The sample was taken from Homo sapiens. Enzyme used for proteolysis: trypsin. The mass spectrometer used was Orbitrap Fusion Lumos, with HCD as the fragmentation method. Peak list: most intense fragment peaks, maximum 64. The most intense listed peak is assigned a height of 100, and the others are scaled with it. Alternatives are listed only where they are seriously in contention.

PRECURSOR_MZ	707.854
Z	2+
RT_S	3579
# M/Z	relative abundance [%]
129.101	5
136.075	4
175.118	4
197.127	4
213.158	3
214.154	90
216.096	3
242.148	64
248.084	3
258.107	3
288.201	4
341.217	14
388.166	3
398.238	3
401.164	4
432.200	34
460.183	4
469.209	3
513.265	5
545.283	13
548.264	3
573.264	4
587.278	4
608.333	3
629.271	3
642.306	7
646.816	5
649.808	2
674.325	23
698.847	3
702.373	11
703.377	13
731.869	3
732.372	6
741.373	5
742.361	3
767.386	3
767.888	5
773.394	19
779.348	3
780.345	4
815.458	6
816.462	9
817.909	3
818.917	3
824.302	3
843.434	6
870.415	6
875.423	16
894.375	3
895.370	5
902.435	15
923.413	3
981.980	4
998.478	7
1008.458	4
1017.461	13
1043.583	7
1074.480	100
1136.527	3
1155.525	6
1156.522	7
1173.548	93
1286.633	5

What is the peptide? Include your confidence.
(cam)-ALVGDEVELPC(cam)R, 0.85

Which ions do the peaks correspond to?
  175.118 y1
  213.158 internal-LV
  214.154 a2
  242.148 b2
  341.217 b3
  398.238 b4
  401.164 internal-VGDE
  432.200 y3
  513.265 b5
  545.283 y4
  587.278 y10(2+)
  642.306 b6
  674.325 y5
  698.847 prec-H2O(2+)
  741.373 b7
  773.394 y6
  870.415 b8
  902.435 y7
  1017.461 y8
  1074.480 y9
  1156.522 y10-NH3
  1173.548 y10
  1286.633 y11

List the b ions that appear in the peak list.
b2, b3, b4, b5, b6, b7 and b8.